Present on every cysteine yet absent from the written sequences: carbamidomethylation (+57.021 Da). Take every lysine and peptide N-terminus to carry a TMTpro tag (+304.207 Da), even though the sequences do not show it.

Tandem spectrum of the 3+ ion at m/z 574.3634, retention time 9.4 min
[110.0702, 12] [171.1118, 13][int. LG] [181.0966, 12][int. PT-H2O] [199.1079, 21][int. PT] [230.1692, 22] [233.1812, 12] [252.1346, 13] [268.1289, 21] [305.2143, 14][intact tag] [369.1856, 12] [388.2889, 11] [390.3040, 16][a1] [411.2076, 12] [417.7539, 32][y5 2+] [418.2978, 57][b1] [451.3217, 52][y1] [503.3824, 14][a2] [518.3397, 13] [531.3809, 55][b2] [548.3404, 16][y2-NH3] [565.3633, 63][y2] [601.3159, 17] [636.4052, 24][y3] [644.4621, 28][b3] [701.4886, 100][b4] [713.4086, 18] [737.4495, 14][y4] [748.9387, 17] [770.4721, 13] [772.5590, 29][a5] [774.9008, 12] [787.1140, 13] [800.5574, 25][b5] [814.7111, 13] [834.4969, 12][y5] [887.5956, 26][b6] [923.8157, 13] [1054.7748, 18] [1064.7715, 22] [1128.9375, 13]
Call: LILGVSPTANK
Assignment confidence: 99%
Mods: only the fixed ones; Formula: C66[13C]14H139N15[15N]4O21; Monoisotopic mass: 1720.0744 Da; Precursor mass error: -3.5 ppm; Intensity explained: 68%; Bonds covered: 10 of 10; Protein: Mitochondrial import inner membrane translocase subunit TIM14 (DNAJC19, Q96DA6); Position in protein: 65-75; Order taken from the database: none

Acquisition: Species: Homo sapiens. Recorded for this sample: run type: fraction series; material: spinal cord tissue; extract: high-pH reversed-phase peptide fraction; fraction: 43. Cleavage enzyme: trypsin. MS/MS on Orbitrap Astral, fragmentation by HCD.